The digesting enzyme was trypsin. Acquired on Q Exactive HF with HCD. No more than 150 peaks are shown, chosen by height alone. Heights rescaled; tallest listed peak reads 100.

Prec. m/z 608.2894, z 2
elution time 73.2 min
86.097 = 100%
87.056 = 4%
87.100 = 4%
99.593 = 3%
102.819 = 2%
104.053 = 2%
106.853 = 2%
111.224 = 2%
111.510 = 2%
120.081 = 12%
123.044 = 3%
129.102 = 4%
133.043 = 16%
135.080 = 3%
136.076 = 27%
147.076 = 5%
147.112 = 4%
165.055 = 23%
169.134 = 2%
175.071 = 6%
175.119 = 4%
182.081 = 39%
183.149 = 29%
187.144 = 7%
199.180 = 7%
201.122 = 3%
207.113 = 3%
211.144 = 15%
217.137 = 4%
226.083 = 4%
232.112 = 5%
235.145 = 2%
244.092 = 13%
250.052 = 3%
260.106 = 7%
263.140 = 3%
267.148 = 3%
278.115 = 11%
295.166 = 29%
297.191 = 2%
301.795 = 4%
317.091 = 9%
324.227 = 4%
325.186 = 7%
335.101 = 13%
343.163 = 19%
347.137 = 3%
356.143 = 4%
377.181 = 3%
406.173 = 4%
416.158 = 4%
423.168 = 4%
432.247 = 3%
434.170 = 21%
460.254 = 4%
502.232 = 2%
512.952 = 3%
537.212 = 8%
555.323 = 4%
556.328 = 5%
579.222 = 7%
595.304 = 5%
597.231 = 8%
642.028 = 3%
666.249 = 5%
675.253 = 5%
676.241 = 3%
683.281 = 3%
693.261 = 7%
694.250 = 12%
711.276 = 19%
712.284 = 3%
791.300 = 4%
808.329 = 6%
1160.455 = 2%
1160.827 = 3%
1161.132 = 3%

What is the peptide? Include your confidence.
SSC(+57.02)VYNPIIY, probability 99%

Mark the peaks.
86.097: immonium L/I | 87.056: immonium N | 87.100: immonium L/I isotope | 133.043: immonium C(cam) | 136.076: immonium Y | 147.076: a2 | 175.071: b2 | 182.081: y1 | 183.149: int PI-28 | 211.144: int PI | 232.112: int C(+57.02)V-28 | 235.145: int VY-28 | 260.106: int C(+57.02)V | 263.140: int VY | 278.115: int YN | 295.166: y2 | 317.091: b3-18 | 324.227: int PII | 325.186: int NPI | 335.101: b3 | 347.137: int SC(+57.02)V | 377.181: int VYN | 406.173: a4 | 416.158: b4-18 | 423.168: int C(+57.02)VY | 434.170: b4 | 537.212: int C(+57.02)VYN | 579.222: b5-18 | 597.231: b5 | 683.281: a6 | 693.261: b6-18 | 694.250: b6-17 | 711.276: b6 | 712.284: b6 isotope | 791.300: b7-17 | 808.329: b7

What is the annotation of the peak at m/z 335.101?
Peak at m/z 335.101, assigned b3: the first 3 residues (SSC), charge 1+.

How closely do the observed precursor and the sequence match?
Compared with the calculated m/z (608.2894), the error amounts to +0.1 ppm.

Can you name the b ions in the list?
b2, b3, b4, b5, b6 and b7.

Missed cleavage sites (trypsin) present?
The peptide contains none.